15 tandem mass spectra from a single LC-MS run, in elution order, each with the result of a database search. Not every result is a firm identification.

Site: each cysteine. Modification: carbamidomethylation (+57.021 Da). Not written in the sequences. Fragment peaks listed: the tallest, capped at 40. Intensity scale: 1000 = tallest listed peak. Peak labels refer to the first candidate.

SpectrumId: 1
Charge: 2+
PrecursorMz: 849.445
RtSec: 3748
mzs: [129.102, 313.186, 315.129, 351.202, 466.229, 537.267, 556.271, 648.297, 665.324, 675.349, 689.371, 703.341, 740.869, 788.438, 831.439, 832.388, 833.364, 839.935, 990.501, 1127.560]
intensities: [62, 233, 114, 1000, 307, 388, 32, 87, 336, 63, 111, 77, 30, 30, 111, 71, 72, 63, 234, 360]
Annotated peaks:
mz,ion
675.349,y6
788.438,y7 +L
990.501,y9 +SD
1127.560,y10 +H
740.869,y13-H2O 2+
689.371,b6-H2O
839.935,p-H2O 2+
Likeliest peptide: VVQDKHSDLLVCGAR with an M+1 precursor
Reliability: 90%
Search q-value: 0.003
Organism: Pseudomonas putida

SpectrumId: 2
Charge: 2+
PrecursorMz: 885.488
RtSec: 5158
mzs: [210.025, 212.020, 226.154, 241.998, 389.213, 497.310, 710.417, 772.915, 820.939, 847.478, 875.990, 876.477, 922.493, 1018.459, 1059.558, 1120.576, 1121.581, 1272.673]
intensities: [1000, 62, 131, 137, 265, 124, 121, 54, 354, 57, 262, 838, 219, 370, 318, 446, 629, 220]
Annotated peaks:
mz,ion
389.213,y4
922.493,y9
1059.558,y10 +H
1272.673,y12 +NV
820.939,y16 2+
226.154,b2 +KP
497.310,b5 +TAV
710.417,b7 +NV
847.478,b8 +H
875.990,p-H2O 2+
876.477,p-NH3 2+
Likeliest peptide: KPTAVNVHGYLTVNGAK with an M+1 precursor
Reliability: 50%
Other possibilities: KPTGINVHGYLTVNGAK with an M+1 precursor [35%]

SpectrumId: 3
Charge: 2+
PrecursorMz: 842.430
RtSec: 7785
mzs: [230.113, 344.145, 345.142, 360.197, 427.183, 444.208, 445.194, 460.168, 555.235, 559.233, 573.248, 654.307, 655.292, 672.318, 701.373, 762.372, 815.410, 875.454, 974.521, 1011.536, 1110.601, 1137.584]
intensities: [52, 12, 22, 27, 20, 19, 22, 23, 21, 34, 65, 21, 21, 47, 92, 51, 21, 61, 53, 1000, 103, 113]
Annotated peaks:
mz,ion
360.197,y3 +GQR
701.373,y6 +PMI
815.410,y7 +N
1011.536,y9 +PV
1110.601,y10 +V
344.145,b3 +LDD
445.194,b4 +T
573.248,b5 +Q
672.318,b6 +V
427.183,b4-H2O
555.235,b5-H2O
654.307,b6-H2O
655.292,b6-NH3
230.113,TQ internal
345.142,DTQ internal
444.208,DTQV internal
460.168,DDTQ internal
Likeliest peptide: LDDTQVPVNPMIGQR with an M+1 precursor
Reliability: 99%
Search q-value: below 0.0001
Organism: Pseudomonas putida

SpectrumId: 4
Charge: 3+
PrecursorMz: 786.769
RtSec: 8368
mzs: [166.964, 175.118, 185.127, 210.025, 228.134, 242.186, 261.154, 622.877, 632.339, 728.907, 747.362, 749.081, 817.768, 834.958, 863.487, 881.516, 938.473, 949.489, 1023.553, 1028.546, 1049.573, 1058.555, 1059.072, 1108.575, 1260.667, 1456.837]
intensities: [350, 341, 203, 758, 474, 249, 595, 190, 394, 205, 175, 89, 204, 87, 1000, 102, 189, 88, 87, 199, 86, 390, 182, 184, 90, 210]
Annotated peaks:
mz,ion
261.154,y2 +NK
881.516,y8
622.877,y11 2+ +LHL
1456.837,y13 +PD
728.907,y13 2+
863.487,y16 2+ +PTA
1058.555,y20 2+
242.186,b2 +IK
632.339,b6
1049.573,y20-H2O 2+
228.134,IN internal
Likeliest peptide: IKAGFDPTAPDLHLGHTVLINK with an M+1 precursor
Reliability: 90%
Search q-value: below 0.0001
Organism: Pseudomonas putida

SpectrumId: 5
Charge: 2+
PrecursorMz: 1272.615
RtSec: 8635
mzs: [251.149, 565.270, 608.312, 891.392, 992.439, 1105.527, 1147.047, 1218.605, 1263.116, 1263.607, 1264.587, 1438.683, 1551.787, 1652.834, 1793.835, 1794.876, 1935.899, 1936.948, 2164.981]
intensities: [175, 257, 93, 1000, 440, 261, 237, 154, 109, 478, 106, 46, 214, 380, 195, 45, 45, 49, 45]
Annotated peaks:
mz,ion
565.270,y5
891.392,y8 +PND
992.439,y9 +T
1105.527,y10 +L
1218.605,y11 +L
1793.835,y16
1935.899,y18 +AA
2164.981,y20 +ND
1147.047,y21 2+ +K
251.149,b2 +IH
608.312,b5 +KND
1551.787,b14
1652.834,b15 +T
1263.116,p-H2O 2+
1263.607,p-NH3 2+
Likeliest peptide: IHKNDAATSNSWLLTPNDEFGGR with an M+1 precursor
Reliability: 90%
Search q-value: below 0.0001
Organism: Pseudomonas putida

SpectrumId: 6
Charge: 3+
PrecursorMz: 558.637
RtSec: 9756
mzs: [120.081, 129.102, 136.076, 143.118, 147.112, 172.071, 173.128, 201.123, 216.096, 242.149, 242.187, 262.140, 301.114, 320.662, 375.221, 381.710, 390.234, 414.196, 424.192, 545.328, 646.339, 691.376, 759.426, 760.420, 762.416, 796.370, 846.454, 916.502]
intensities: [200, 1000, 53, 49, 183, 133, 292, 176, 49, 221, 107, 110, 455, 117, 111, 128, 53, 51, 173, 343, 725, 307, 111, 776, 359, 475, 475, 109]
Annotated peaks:
mz,ion
147.112,y1 +K
375.221,y3 +VE
545.328,y5 +GL
760.420,y7 +SQ
916.502,y9 +GV
172.071,b2 +NG
301.114,b3 +E
414.196,b4 +I
129.102,y1-H2O
Likeliest peptide: NGEIIDLGVSQGLVEK with an M+3 precursor
Reliability: 99%
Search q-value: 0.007
Organism: Pseudomonas putida

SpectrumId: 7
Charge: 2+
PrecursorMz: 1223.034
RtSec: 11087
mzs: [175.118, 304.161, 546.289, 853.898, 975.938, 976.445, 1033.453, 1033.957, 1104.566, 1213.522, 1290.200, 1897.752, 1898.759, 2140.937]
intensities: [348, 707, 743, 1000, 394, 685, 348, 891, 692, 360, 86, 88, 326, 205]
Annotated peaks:
mz,ion
175.118,y1 +R
304.161,y2 +E
546.289,y4 +LE
1104.566,y9
853.898,y14 2+
975.938,y16 2+ +ED
1033.453,y17 2+ +D
1897.752,b16
1213.522,p-NH3 2+
976.445,y16 2+ isotope
1033.957,y17 2+ isotope
1898.759,b16 isotope
Likeliest peptide: YVDDEDEQMVDSLRSDLEER with an M+2 precursor
Reliability: 90%
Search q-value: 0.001
Organism: Pseudomonas putida

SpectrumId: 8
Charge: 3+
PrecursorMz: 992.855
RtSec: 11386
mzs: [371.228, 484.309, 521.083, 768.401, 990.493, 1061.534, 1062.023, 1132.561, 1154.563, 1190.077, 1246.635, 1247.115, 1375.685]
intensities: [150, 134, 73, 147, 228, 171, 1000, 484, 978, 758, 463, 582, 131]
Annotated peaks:
mz,ion
1062.023,y19 2+
1154.563,y21 2+ +GQ
1190.077,y22 2+ +A
1246.635,y23 2+ +L
371.228,b4
484.309,b5 +L
Likeliest peptide: LLSGLLAGQPFDVTMTGDASLSKRPMNR with an M+1 precursor
Reliability: 60%

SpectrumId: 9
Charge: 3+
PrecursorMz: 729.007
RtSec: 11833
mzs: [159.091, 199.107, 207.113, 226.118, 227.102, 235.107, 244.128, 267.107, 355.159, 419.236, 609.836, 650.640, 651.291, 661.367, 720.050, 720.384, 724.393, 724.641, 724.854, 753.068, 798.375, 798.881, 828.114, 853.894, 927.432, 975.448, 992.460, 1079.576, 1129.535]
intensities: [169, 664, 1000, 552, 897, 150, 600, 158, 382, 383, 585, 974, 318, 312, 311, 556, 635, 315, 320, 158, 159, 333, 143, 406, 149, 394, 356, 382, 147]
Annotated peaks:
mz,ion
419.236,y3 +PFR
661.367,y5 +LE
992.460,y8 +TDD
1129.535,y9 +H
724.854,y12 2+ +AFT
798.375,y13 2+ +F
975.448,y16 2+ +PEQ
650.640,y16 3+
235.107,b2 +FS
853.894,y14-NH3 2+
207.113,a2
355.159,PEQ internal
798.881,y13 2+ isotope
Likeliest peptide: FSPEQFAFTHTDDLEPFR with an M+1 precursor
Reliability: 90%
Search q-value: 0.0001
Organism: Pseudomonas putida

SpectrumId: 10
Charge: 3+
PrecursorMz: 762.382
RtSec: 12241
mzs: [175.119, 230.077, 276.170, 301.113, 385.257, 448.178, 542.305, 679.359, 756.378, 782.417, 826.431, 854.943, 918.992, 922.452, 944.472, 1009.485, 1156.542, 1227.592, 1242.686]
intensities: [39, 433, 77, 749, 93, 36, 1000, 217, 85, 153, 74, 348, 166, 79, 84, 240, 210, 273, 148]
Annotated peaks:
mz,ion
175.119,y1 +R
542.305,y6
679.359,y7 +H
922.452,y9 +NE
1009.485,y10 +S
1156.542,y11 +F
1227.592,y12 +A
826.431,y16 2+
854.943,y17 2+ +G
230.077,b2 +ND
756.378,p-H2O 3+
Likeliest peptide: NDVFTGPTLIAFSNEHPGAAAR
Reliability: 90%
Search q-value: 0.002
Organism: Pseudomonas putida
Peptide ends: one end was not made by the enzyme

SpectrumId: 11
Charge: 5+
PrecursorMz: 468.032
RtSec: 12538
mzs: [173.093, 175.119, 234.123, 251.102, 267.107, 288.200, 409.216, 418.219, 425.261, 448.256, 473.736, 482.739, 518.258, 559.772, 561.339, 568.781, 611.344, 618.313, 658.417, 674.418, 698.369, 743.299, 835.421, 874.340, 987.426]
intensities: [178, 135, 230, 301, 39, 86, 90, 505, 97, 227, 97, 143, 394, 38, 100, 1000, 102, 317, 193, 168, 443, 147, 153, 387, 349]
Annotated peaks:
mz,ion
175.119,y1 +R
288.200,y2 +L
425.261,y3 +H
611.344,y4 +W
698.369,y5 +S
835.421,y6 +H
418.219,y6 2+
482.739,y7 2+ +E
518.258,y8 2+ +A
568.781,y9 2+ +T
618.313,y10 2+ +V
743.299,b6
874.340,b7 +M
987.426,b8 +L
409.216,y6-H2O 2+
473.736,y7-H2O 2+
559.772,y9-H2O 2+
173.093,a2
267.107,EH internal
Likeliest peptide: AEEHFEMLLVTAEHSWHLR with an M+1 precursor
Reliability: 99%
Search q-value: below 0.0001
Organism: Pseudomonas putida

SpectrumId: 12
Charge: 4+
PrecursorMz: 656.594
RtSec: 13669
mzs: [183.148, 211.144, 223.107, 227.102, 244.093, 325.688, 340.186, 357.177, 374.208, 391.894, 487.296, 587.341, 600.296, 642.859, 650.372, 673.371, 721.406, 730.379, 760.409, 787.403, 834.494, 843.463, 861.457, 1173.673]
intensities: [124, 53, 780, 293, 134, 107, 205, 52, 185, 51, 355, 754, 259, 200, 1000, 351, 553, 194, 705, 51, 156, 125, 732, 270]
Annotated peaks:
mz,ion
487.296,y4
673.371,y5 +W
760.409,y6 +S
861.457,y7 +T
357.177,b3 +LQD
787.403,b7
843.463,y7-H2O
600.296,b11-H2O 2+
730.379,b13-H2O 2+
Likeliest peptide: LQDKSNTLTESIFGNLTSWQIAR with an M+1 precursor
Reliability: 90%
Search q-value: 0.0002
Organism: Pseudomonas putida

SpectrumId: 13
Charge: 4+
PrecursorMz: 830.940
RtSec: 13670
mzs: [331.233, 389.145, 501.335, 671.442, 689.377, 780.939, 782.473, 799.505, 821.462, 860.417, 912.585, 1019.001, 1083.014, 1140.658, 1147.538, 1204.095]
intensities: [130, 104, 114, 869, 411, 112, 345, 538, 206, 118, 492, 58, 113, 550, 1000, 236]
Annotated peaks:
mz,ion
331.233,y3 +ALK
501.335,y5 +GI
671.442,y7 +GL
799.505,y8 +Q
912.585,y9 +I
1019.001,b19 2+
1083.014,b21 2+ +AG
1147.538,b22 2+ +E
1204.095,b23 2+ +I
782.473,y8-NH3
Likeliest peptide: LVVDAETDKVLGCHMVGPDAGEIIQGLGIALK with an M+2 precursor
Reliability: 90%
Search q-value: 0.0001
Organism: Pseudomonas putida

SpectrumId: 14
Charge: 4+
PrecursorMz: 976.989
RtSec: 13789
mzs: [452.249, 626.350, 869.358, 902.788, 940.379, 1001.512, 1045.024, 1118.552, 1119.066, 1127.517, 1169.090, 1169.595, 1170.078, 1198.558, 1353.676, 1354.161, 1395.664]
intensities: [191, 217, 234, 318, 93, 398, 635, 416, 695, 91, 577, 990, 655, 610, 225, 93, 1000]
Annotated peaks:
mz,ion
1395.664,y13
1001.512,y19 2+
1045.024,y20 2+ +S
1118.552,y21 2+ +F
1169.090,y22 2+ +T
626.350,b6
1127.517,b11
1198.558,b12 +A
1169.595,y22 2+ isotope
Likeliest peptide: LVGEQVVDGDDAPGTLTFSGISVLHPALFEGCQAGAFK with an M+2 precursor
Reliability: 60%

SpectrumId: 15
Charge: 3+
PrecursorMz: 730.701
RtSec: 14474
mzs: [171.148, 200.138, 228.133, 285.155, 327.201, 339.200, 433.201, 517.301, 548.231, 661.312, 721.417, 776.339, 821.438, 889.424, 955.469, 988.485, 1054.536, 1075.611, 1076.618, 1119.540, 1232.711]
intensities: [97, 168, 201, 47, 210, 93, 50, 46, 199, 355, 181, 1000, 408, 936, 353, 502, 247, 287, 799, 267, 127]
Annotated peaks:
mz,ion
433.201,y3 +EER
548.231,y4 +D
661.312,y5 +I
776.339,y6 +D
889.424,y7 +L
988.485,y8 +V
327.201,b3 +VVQ
955.469,b9
1054.536,b10 +V
171.148,a2
200.138,VQ-CO internal
228.133,VQ internal
285.155,QVG internal
Likeliest peptide: VVQVGDEVEVM(+15.99)VLDIDEER with an M+1 precursor
Reliability: 90%
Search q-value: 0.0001
Organism: Pseudomonas putida

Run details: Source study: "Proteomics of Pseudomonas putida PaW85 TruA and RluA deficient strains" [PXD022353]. Source organism: Pseudomonas putida KT2440. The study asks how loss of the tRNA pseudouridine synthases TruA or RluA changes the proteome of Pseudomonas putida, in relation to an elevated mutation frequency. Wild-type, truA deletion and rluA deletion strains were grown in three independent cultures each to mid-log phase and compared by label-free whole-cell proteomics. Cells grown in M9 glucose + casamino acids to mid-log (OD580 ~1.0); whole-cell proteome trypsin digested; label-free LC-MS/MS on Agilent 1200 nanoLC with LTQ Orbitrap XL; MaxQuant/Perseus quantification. Experimental condition: strain: PaW85 (KT2440 isogenic); material: whole cells; genotype: wild type; medium: M9 glucose + casamino acids; time: mid-log phase. Protein digestion was performed with trypsin. The mass spectrometer used for acquisition was LTQ Orbitrap XL.